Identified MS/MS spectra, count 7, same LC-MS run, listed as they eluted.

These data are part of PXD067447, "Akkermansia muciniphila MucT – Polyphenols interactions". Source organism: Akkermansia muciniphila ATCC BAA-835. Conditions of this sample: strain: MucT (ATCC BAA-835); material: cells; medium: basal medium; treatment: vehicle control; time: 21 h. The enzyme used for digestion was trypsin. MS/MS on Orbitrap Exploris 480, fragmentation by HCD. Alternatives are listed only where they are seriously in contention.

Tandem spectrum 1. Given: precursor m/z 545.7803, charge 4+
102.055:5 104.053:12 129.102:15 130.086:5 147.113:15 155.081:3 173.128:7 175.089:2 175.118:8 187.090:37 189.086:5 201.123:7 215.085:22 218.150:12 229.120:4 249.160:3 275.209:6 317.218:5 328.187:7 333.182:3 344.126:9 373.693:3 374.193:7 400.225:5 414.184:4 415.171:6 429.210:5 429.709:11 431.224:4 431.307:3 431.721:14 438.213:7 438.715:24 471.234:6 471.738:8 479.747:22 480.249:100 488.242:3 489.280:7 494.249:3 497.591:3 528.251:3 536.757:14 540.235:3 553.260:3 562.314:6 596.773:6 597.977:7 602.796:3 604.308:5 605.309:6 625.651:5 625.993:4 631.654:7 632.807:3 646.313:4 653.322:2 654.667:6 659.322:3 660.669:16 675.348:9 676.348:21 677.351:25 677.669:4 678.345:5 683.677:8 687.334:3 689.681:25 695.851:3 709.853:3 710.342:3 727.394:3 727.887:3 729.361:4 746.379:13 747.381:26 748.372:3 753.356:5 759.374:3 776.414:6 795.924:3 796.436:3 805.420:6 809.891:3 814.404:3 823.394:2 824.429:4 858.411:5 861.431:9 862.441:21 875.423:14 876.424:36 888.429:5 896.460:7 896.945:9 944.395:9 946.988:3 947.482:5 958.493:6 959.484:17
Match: ISSTGSGHHRGDLVVDSAEKK
Estimated probability: 99%
Other candidates: none close
Precursor mass error: -2.8 ppm
Observed mass: 2179.092 Da
Fragment annotation: 147.113 (y1) | 275.209 (y2) | 562.314 (y5) | 677.351 (y6) | 776.414 (y7) | 727.394 (y13^2) | 795.924 (y14^2) | 824.429 (y15^2) | 896.460 (y17^2) | 597.977 (y17^3) | 946.988 (y18^2) | 631.654 (y18^3) | 660.669 (y19^3) | 689.681 (y20^3) | 201.123 (b2) | 596.773 (b12^2) | 653.322 (b13^2) | 809.891 (b16^2) | 129.102 (y1-H2O) | 130.086 (y1-NH3) | 173.128 (a2) | 102.055 (imm. E) | 947.482 (y18^2 iso1)

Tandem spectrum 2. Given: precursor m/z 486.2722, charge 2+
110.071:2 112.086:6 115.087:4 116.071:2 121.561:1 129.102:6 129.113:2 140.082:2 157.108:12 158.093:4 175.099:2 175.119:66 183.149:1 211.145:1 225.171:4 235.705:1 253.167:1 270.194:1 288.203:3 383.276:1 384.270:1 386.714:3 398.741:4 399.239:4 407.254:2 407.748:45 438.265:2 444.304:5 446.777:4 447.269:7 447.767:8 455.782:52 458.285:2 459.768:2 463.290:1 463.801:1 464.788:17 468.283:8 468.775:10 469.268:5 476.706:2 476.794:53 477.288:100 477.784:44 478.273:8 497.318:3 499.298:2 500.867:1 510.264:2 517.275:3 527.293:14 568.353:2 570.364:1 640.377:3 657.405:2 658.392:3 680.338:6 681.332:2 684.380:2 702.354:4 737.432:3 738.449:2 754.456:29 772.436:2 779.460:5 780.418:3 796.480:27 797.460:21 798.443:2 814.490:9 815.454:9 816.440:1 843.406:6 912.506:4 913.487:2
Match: RILNANDR
Estimated probability: 90%
Other candidates: none close
Precursor mass error: -1.0 ppm
Observed mass: 970.530 Da
Fragment annotation: 175.119 (y1) | 702.354 (y6) | 270.194 (b2) | 383.276 (b3) | 497.318 (b4) | 568.353 (b5) | 157.108 (y1-H2O) | 158.093 (y1-NH3) | 253.167 (b2-NH3) | 129.113 (a1) | 112.086 (imm. R-NH3)

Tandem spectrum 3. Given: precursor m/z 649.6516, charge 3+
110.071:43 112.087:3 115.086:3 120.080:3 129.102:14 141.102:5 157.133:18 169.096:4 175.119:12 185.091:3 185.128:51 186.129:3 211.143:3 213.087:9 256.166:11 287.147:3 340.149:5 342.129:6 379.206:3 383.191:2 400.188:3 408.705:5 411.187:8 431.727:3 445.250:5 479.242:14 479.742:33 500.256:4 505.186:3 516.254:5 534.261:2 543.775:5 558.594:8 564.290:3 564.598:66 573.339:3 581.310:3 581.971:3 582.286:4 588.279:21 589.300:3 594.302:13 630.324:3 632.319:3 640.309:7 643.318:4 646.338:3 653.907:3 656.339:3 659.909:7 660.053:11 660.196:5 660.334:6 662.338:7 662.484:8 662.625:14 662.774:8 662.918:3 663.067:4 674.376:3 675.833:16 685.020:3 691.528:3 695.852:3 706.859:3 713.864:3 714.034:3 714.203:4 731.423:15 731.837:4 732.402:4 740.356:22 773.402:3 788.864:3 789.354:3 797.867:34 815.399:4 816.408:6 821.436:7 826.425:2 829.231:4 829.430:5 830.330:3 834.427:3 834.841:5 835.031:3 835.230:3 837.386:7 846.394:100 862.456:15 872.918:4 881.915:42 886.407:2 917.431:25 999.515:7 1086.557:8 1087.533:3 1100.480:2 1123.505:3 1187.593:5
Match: IAAPDEYTSHMGTKAAQR
Estimated probability: 99%
Other candidates: none close
Precursor mass error: +0.7 ppm
Observed mass: 1945.933 Da
Fragment annotation: 175.119 (y1) | 445.250 (y4) | 731.423 (y7) | 862.456 (y8) | 431.727 (y8^2) | 999.515 (y9) | 500.256 (y9^2) | 1086.557 (y10) | 543.775 (y10^2) | 1187.593 (y11) | 594.302 (y11^2) | 675.833 (y12^2) | 740.356 (y13^2) | 797.867 (y14^2) | 846.394 (y15^2) | 564.598 (y15^3) | 881.915 (y16^2) | 588.279 (y16^3) | 917.431 (y17^2) | 185.128 (b2) | 256.166 (b3) | 731.837 (y13-NH3^2) | 788.864 (y14-H2O^2) | 789.354 (y14-NH3^2) | 837.386 (y15-H2O^2) | 157.133 (a2) | 141.102 (internal-AP-CO) | 169.096 (internal-AP) | 185.091 (internal-PD-CO) | 213.087 (internal-PD) | 342.129 (internal-PDE) | 110.071 (imm. H) | 112.087 (imm. R-NH3) | 186.129 (b2 iso1)

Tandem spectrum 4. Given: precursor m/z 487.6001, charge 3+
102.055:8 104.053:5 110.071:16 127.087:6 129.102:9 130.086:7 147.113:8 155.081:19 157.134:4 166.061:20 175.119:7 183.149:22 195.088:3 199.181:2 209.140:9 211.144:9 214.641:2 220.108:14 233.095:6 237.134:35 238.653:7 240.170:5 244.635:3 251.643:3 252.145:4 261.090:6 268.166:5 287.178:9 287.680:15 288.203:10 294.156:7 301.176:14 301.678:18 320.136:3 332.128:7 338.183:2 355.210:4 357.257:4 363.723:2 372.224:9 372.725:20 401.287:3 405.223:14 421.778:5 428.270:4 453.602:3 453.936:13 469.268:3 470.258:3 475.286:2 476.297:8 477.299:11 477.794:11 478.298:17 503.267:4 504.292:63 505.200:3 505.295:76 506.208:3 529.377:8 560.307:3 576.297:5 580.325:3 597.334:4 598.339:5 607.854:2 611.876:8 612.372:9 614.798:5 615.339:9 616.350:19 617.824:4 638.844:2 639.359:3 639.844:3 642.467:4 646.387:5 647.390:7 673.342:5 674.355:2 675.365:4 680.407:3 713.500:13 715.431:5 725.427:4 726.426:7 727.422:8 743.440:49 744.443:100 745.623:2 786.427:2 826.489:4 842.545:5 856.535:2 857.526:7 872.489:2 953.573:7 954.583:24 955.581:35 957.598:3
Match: NHPPLNLVEATQK
Estimated probability: 85%
Other candidates: none of these (15%)
Precursor mass error: +0.1 ppm
Observed mass: 1459.778 Da
Fragment annotation: 147.113 (y1) | 576.297 (y5) | 675.365 (y6) | 338.183 (y6^2) | 673.342 (b6) | 786.427 (b7) | 129.102 (y1-H2O) | 130.086 (y1-NH3) | 102.055 (imm. E) | 110.071 (imm. H)
Apparently also in the isolation window: VHGPIPLPTRIEK (3+, m/z 486.29): 237.134 (b2) | 294.156 (b3) | 504.292 (b5) | 646.387 (y5) | 743.440 (y6) | 953.573 (y8)

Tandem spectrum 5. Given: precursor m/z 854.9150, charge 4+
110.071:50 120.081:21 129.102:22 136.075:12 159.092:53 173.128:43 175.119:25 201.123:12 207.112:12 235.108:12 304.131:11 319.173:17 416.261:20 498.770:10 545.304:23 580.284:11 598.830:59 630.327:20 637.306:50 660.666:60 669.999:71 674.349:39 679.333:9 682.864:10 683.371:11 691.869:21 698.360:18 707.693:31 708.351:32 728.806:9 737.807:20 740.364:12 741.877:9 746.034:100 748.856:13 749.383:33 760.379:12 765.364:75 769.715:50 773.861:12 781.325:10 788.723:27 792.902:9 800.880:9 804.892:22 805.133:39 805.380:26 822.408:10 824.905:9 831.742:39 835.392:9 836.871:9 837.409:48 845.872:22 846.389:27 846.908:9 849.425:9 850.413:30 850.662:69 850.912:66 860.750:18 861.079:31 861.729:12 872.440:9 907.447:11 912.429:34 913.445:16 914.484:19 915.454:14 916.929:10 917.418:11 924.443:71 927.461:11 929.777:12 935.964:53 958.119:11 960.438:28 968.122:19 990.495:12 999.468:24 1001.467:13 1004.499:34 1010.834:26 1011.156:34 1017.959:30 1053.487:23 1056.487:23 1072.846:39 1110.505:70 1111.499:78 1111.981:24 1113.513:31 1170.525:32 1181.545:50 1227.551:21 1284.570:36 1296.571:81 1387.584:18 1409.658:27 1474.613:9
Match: SLWKDRQPGKWDSSAAGHLDAGESYEEAAVR
Estimated probability: 99%
Other candidates: none close
Precursor mass error: +3.7 ppm
Observed mass: 3415.631 Da
Fragment annotation: 175.119 (y1) | 416.261 (y4) | 545.304 (y5) | 674.349 (y6) | 837.409 (y7) | 924.443 (y8) | 1053.487 (y9) | 1110.505 (y10) | 1181.545 (y11) | 1296.571 (y12) | 1409.658 (y13) | 773.861 (y14^2) | 916.929 (y18^2) | 960.438 (y19^2) | 1017.959 (y20^2) | 929.777 (y26^3) | 968.122 (y27^3) | 1072.846 (y29^3) | 201.123 (b2) | 630.327 (b5) | 914.484 (b7) | 598.830 (b10^2) | 691.869 (b11^2) | 749.383 (b12^2) | 792.902 (b13^2) | 907.447 (b16^2) | 935.964 (b17^2) | 1004.499 (b18^2) | 669.999 (b18^3) | 707.693 (b19^3) | 746.034 (b20^3) | 769.715 (b21^3) | 788.723 (b22^3) | 831.742 (b23^3) | 860.750 (b24^3) | 958.119 (b26^3) | 682.864 (b11-H2O^2) | 927.461 (b17-NH3^2) | 173.128 (a2) | 850.413 (prec-H2O^4) | 850.662 (prec-NH3^4) | 110.071 (imm. H) | 136.075 (imm. Y) | 159.092 (imm. W) | 683.371 (b11-H2O^2 iso1) | 850.912 (prec-NH3^4 iso1) | 861.079 (b24^3 iso1) | 1111.499 (y10 iso1)
Apparently also in the isolation window: FSSCGGGGGSFGAGGGFGSR (2+, m/z 854.86): 235.108 (b2) | 319.173 (y3) | 580.284 (y6) | 637.306 (y7) | 765.364 (y9) | 912.429 (y10) | 999.468 (y11) | 1056.487 (y12) | 1113.513 (y13) | 1170.525 (y14) | 1227.551 (y15) | 1284.570 (y16) | 1387.584 (y17) | 1474.613 (y18)

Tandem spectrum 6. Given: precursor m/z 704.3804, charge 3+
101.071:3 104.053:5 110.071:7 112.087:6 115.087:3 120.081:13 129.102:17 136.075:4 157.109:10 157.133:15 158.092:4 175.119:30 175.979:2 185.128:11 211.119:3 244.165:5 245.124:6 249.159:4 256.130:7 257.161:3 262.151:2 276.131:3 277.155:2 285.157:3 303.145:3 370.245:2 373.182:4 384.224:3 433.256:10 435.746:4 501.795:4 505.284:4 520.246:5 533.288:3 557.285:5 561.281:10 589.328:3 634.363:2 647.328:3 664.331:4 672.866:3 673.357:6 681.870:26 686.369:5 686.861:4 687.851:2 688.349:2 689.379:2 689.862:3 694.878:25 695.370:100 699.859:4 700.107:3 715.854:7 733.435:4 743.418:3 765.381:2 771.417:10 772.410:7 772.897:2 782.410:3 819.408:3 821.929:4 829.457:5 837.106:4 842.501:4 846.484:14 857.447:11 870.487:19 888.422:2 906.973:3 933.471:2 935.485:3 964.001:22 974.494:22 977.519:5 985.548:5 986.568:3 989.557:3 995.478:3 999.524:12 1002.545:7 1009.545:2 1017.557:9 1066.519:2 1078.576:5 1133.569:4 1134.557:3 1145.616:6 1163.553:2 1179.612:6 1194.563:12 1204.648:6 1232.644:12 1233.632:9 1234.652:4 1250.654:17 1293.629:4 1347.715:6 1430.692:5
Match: LAGGVAVIHVGAATETEMKEK
Estimated probability: 99%
Other candidates: none close
Precursor mass error: +4.8 ppm
Observed mass: 2110.119 Da
Fragment annotation: 664.331 (y5) | 765.381 (y6) | 995.478 (y8) | 1066.519 (y9) | 1194.563 (y11) | 1293.629 (y12) | 647.328 (y12^2) | 1430.692 (y13) | 715.854 (y13^2) | 821.929 (y15^2) | 857.447 (y16^2) | 906.973 (y17^2) | 935.485 (y18^2) | 964.001 (y19^2) | 999.524 (y20^2) | 185.128 (b2) | 129.102 (y1-H2O) | 974.494 (b20-NH3^2) | 157.133 (a2) | 285.157 (internal-AGGV) | 104.053 (imm. M) | 110.071 (imm. H)
Apparently also in the isolation window: RATTMPLVFQSR (2+, m/z 703.88): 175.119 (y1) | 262.151 (y2) | 561.281 (b5) | 771.417 (b7) | 846.484 (y7) | 870.487 (b8) | 977.519 (y8) | 1017.557 (b9) | 1078.576 (y9) | 1145.616 (b10) | 1179.612 (y10) | 1232.644 (b11) | 1250.654 (y11)

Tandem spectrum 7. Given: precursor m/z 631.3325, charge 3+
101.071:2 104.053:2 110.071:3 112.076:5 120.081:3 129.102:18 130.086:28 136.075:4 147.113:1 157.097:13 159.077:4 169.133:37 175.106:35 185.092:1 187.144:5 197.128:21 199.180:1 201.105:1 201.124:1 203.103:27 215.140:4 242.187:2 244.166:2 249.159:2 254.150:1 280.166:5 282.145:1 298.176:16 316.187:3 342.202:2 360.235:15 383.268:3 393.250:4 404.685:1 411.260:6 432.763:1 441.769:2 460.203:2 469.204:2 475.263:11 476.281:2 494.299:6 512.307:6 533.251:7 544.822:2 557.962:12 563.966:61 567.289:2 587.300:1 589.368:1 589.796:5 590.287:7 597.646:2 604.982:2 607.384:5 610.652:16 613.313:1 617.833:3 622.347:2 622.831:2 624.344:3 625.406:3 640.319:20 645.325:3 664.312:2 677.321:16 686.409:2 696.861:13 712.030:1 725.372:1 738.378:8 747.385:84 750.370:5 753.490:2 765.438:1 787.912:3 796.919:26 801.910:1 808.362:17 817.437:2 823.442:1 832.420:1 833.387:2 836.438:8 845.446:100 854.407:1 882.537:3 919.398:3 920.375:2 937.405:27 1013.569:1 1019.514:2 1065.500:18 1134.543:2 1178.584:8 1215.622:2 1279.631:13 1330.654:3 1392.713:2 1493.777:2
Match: TTPVTITLKEMSDDGKR
Estimated probability: 99%
Other candidates: none close
Precursor mass error: +1.9 ppm
Observed mass: 1890.976 Da
Fragment annotation: 360.235 (y3) | 475.263 (y4) | 590.287 (y5) | 677.321 (y6) | 808.362 (y7) | 404.685 (y7^2) | 937.405 (y8) | 469.204 (y8^2) | 1065.500 (y9) | 533.251 (y9^2) | 1178.584 (y10) | 589.796 (y10^2) | 1279.631 (y11) | 640.319 (y11^2) | 1392.713 (y12) | 696.861 (y12^2) | 747.385 (y13^2) | 796.919 (y14^2) | 845.446 (y15^2) | 563.966 (y15^3) | 597.646 (y16^3) | 203.103 (b2) | 919.398 (y8-H2O) | 920.375 (y8-NH3) | 460.203 (y8-H2O^2) | 738.378 (y13-H2O^2) | 787.912 (y14-H2O^2) | 836.438 (y15-H2O^2) | 185.092 (b2-H2O) | 282.145 (b3-H2O) | 175.106 (a2) | 169.133 (internal-PV-CO) | 187.144 (internal-TI-CO) | 197.128 (internal-PV) | 201.124 (internal-VT) | 215.140 (internal-TI) | 242.187 (internal-LK) | 280.166 (internal-TPV-H2O) | 298.176 (internal-TPV) | 316.187 (internal-TIT) | 411.260 (internal-PVTI) | 512.307 (internal-PVTIT) | 104.053 (imm. M)